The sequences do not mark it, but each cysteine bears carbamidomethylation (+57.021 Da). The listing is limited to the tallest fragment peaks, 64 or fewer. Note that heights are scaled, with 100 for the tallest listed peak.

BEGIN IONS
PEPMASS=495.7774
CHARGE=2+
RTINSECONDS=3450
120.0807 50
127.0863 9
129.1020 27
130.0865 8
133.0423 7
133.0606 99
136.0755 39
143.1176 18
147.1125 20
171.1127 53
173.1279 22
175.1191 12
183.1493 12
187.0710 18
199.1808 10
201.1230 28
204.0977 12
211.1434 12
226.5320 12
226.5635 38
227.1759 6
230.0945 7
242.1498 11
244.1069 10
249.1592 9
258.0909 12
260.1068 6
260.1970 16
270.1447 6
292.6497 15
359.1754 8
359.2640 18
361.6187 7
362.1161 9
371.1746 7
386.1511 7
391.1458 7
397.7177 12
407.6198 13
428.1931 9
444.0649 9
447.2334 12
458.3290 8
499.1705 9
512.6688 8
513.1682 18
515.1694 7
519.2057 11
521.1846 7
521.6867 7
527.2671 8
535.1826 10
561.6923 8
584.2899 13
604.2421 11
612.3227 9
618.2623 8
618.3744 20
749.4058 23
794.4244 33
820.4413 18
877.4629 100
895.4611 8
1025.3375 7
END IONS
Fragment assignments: 147.1125: y(1) +K, 260.1970: y(2) +L, 359.2640: y(3) +V, 458.3290: y(4) +V, 749.4058: y(6) +MC, 820.4413: y(7) +A, 877.4629: y(8) +G, 171.1127: b(2) +IG, 242.1498: b(3) +A, 129.1020: y(1)-H2O, 130.0865: y(1)-NH3, 143.1176: a(2), 260.1068: GAM internal, 359.1754: CVV internal, 391.1458: MCV internal, 133.0423: immonium C(cam)
First choice: IGAMCVVLK, probability 99%
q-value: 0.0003 | Protein's organism: Fervidobacterium changbaicum | Order not fixed by the main ion series: M4-C5

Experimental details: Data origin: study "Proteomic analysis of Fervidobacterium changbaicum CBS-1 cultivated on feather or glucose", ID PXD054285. Biological source: Fervidobacterium changbaicum. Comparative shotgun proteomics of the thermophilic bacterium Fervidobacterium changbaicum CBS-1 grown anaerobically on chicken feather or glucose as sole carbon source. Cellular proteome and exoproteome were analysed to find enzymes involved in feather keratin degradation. Conditions of this sample: strain: CBS-1; genome: CP026721. The digest was prepared with trypsin. The mass spectrometer was Orbitrap Exploris 480.